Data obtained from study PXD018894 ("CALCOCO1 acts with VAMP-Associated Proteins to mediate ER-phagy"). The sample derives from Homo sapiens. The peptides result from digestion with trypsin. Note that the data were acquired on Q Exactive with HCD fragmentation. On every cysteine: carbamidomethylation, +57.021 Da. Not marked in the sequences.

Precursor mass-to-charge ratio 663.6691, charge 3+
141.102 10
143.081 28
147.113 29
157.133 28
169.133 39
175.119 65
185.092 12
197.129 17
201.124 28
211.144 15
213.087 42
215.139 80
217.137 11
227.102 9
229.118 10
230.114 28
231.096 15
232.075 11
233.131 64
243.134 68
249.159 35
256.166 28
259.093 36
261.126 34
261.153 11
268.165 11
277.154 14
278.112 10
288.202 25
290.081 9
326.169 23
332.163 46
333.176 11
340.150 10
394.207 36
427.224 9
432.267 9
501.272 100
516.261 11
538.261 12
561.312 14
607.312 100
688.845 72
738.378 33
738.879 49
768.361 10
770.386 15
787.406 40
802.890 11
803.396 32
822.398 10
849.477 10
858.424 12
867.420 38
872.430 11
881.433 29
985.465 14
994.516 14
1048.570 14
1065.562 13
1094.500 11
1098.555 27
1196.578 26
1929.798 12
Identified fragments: 607.31 is y10^2 | 501.27 is y8^2 | 688.85 is y11^2 | 175.12 is y1 | 738.88 is y12^2 M+1 | 787.41 is y6 | 867.42 is y14^2 | 394.21 is y6^2 | 738.38 is y12^2 | 256.17 is b3 | 143.08 is b2 | 1098.56 is y9-18 | 326.17 is internal-PDL | 770.39 is y6-17 | 561.31 is y4 | 858.42 is y14-18^2 | 432.27 is y3
Sequence: AALEEVYPDLTPEETRR - 99%
Mods: none; Calculated monoisotopic mass: 1987.9851 Da; Precursor mass error: +0.2 ppm; Cleavages seen: 10 of 16; Species: Homo sapiens; Observed mass: 1987.985 Da; Residues the ladder does not order: P8-D9, L10-T11, P12-E13, T15-R16